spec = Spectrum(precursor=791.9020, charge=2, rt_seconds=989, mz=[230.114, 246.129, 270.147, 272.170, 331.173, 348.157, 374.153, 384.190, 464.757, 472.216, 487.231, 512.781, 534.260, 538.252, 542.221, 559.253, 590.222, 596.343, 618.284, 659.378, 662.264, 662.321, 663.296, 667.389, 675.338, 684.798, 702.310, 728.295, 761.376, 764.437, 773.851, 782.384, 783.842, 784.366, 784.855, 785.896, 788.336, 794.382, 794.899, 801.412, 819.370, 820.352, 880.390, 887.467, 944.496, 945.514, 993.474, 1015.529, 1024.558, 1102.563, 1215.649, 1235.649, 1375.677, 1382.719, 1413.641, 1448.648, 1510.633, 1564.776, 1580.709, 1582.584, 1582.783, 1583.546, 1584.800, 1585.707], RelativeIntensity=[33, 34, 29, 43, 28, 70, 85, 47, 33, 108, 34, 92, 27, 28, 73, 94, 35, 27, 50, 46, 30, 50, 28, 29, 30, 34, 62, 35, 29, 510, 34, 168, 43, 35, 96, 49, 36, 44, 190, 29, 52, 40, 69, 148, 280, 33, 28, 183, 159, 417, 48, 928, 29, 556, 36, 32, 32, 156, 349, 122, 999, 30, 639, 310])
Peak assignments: y6 596.343, y7 +A 667.389, y8 +P 764.437, y10 +PY 1024.558, y10++ 512.781, y12 +PN 1235.649, y13 +F 1382.719, b3 +AEF 348.157, b5 +PN 559.253, b7 +PY 819.370, b5-NH3 542.221, internal PNPY 472.216
Call: AEFPNPYPAPAPGVR (strong)
Mods: none
Chemical formula: C74H107N19O20
Mass error: -2.9 ppm
Share of listed intensity explained: 33%
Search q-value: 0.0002
Protein match: Alpha-galactosidase (Amuc_1187, B2URC7)
Location: 22-36
Protein's organism: Akkermansia muciniphila
Precursor neutral mass: 1581.789 Da
Specificity: one end was not made by the enzyme
Order not shown by the fragments: A1-E2, P4-N5, P6-Y7, P10-R15

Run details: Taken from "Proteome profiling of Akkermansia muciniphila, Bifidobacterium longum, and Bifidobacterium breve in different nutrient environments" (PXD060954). In terms of species, the sample is from Akkermansia muciniphila ATCC BAA-835. Proteolytic enzyme: trypsin. Data acquired on timsTOF Pro.